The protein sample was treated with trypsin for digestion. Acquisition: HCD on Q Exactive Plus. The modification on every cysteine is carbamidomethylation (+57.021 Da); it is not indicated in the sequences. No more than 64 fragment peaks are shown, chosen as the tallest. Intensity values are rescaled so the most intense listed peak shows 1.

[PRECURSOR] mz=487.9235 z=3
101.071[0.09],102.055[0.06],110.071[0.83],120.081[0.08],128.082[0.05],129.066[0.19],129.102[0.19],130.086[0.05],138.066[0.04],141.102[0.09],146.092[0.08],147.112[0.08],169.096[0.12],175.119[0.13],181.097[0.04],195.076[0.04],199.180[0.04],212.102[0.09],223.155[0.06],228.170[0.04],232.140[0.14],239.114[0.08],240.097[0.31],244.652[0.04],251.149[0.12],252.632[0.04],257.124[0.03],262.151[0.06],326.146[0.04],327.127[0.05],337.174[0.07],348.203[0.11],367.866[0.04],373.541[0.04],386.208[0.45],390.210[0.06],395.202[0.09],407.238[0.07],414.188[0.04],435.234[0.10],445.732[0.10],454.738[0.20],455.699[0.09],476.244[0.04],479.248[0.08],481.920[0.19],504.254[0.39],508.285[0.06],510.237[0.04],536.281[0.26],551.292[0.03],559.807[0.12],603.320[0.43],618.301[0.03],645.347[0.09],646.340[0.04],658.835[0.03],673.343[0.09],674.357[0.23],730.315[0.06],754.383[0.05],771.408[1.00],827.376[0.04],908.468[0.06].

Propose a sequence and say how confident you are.
#1 QQSPLHPAVNQSR: very high, 99%

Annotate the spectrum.
101.071 is a1, 110.071 is imm H, 141.102 is internal PA-CO, 169.096 is internal PA, 175.119 is y1, 223.155 is internal LH-CO, 239.114 is b2-H2O, 240.097 is b2-NH3, 251.149 is internal LH, 252.632 is y4(2+), 257.124 is b2, 262.151 is y2, 326.146 is b3-H2O, 327.127 is b3-NH3, 337.174 is b6-H2O(2+), 348.203 is internal PLH, 373.541 is y10(3+), 386.208 is y7(2+), 390.210 is y3, 435.234 is internal SPLH, 445.732 is y8-H2O(2+), 454.738 is y8(2+), 481.920 is precursor-H2O(3+), 504.254 is y4, 536.281 is b5-H2O, 551.292 is y10-NH3(2+), 559.807 is y10(2+), 603.320 is y5, 658.835 is y12-NH3(2+), 673.343 is b6-H2O, 674.357 is y6, 754.383 is y7-NH3, 771.408 is y7, 908.468 is y8